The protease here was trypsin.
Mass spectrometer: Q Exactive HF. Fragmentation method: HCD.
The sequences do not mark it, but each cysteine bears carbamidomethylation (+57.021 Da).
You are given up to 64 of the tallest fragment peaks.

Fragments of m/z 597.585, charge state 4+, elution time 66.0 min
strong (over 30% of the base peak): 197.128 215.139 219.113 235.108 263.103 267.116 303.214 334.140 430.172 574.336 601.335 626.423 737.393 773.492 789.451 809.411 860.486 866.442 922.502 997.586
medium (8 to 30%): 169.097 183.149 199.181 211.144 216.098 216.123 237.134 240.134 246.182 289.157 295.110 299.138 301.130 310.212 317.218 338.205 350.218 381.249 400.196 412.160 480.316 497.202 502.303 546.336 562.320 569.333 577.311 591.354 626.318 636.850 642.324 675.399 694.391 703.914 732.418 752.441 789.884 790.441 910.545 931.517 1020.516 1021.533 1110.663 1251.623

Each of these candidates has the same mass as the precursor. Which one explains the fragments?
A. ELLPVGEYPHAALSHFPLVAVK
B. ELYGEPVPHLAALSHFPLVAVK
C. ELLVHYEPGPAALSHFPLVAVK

Answer: C
The counts of b and y ions that match are 8 for A, 8 for B and 11 for C.

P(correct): 99%
Annotation:
  866.442 b7-H2O
  626.423 y6
  574.336 b5-H2O
  215.139 a2
  773.492 y7
  737.393 b6-H2O
  430.172 internal HYE
  997.586 y9
  1020.516 b9-H2O
  752.441 y15²⁺
  675.399 y13²⁺
  412.160 internal HYE-H2O
  910.545 y8
  317.218 y3
  381.249 internal PLVA
  240.134 internal PAA
  703.914 y14²⁺
  480.316 internal PLVAV
  246.182 y2
  338.205 b3-H2O
  350.218 internal LVH
  400.196 internal VHY
  1110.663 y10
  591.354 y11²⁺
  310.212 internal PLV
  577.311 internal PAALSH
Apparently also in the isolation window: DFAAGGISAAVSK, charge 2, m/z 597.31; its peaks: b2 263.103, b3 334.140, y6 562.320, y10 860.486, y11 931.517